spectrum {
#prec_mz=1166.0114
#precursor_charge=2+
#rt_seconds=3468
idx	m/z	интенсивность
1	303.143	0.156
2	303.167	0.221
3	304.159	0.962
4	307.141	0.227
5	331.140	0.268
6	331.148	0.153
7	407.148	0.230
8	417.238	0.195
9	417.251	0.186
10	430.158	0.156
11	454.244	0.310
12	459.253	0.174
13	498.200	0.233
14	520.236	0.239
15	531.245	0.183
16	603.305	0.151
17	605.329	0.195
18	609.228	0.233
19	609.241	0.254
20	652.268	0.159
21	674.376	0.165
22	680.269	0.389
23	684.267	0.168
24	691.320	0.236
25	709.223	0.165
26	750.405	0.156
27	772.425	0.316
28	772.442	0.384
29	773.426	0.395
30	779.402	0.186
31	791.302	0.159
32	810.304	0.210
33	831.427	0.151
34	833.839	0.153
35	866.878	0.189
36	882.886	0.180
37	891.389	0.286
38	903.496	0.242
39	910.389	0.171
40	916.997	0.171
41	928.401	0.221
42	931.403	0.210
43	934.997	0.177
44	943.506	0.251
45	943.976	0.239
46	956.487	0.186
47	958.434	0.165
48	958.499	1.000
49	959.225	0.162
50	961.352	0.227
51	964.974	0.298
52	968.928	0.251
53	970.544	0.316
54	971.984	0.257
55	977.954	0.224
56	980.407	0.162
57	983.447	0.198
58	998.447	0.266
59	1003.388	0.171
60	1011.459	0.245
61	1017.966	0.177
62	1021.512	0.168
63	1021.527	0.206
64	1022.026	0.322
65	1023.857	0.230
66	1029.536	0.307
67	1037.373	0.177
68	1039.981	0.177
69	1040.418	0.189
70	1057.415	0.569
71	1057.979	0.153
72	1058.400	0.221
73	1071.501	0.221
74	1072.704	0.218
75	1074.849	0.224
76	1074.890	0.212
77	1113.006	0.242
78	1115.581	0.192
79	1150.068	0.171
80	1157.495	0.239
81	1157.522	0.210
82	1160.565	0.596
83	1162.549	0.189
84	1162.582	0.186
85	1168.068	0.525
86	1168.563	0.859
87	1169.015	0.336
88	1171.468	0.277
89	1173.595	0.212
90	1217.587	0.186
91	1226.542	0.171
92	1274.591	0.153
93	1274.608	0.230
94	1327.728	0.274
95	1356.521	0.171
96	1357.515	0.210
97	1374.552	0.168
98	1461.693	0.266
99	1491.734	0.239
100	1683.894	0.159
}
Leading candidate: [Carbamidomethyl]-LC[Carbamidomethyl]YDAFTENMAGENQLLER
Est. probability: 0.90
Chemical formula: C98H151N27O35S2 | Share of listed intensity explained: 27% | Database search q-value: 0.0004 | Source protein: DNA-dependent protein kinase catalytic subunit (PRKDC, P78527) | Observed mass: 2330.008 Da
Labelled peaks: {"y8": 958.499, "y2": 304.159, "y10": 1160.565, "b8": 1057.415, "b5": 680.269, "y6": 772.425, "y9": 1029.536, "b9": 1171.468, "b2": 331.140, "b4": 609.228, "y11": 1274.608, "b7": 928.401, "precursor-NH3++": 1157.522, "b11-NH3 isotope": 1357.515, "y3": 417.251, "b7-H2O": 910.389, "b11-NH3": 1356.521, "a5": 652.268, "a2": 303.143}

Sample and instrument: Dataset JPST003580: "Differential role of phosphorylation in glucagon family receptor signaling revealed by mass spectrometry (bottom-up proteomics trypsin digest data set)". In terms of species, the sample is from Homo sapiens. The protease used was trypsin.